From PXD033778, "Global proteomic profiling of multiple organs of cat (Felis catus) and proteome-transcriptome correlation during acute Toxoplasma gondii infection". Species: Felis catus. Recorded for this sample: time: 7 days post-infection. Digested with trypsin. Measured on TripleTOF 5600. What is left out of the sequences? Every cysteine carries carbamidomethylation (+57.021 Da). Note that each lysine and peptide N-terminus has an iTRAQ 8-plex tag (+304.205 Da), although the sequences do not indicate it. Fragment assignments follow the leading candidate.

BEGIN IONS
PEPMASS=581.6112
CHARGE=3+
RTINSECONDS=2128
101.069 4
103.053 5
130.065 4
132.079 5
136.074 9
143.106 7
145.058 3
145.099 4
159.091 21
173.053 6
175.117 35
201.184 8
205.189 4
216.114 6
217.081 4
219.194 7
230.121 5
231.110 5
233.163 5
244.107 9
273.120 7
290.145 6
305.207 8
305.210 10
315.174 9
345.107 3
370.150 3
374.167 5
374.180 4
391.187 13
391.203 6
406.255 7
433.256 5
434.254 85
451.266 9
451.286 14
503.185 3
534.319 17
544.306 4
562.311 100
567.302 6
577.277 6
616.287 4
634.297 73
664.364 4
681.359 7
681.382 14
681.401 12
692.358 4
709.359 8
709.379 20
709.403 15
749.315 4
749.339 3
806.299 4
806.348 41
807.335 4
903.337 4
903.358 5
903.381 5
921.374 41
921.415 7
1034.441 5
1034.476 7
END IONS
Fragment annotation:
y1	175.117
y2	290.145
y3	391.187
y4	577.277
y5	634.297
y6	749.315
y7	806.348
y8	921.374
y9	1034.441
b1	434.254
b2	562.311
b3	709.379
y2-NH3	273.120
y3-NH3	374.167
y5-H2O	616.287
y8-H2O	903.358
b2-H2O	544.306
b3-NH3	692.358
a1	406.255
a2	534.319
a3	681.382
int(DG)	173.053
int(GW-CO)	216.114
int(TD)	217.081
int(GW)	244.107
immonium Q	101.069
immonium W	159.091
whole tag	305.210
Proposed sequence: EQFLDGDGWTDR (confidence 99%)
Monoisotopic mass: 1741.8214 Da
Error: -5.5 ppm
Explained intensity: 72%
Backbone bonds with an ion: 11 of 11
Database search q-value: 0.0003
Neutral mass: 1741.812 Da
Residues the ladder does not order: none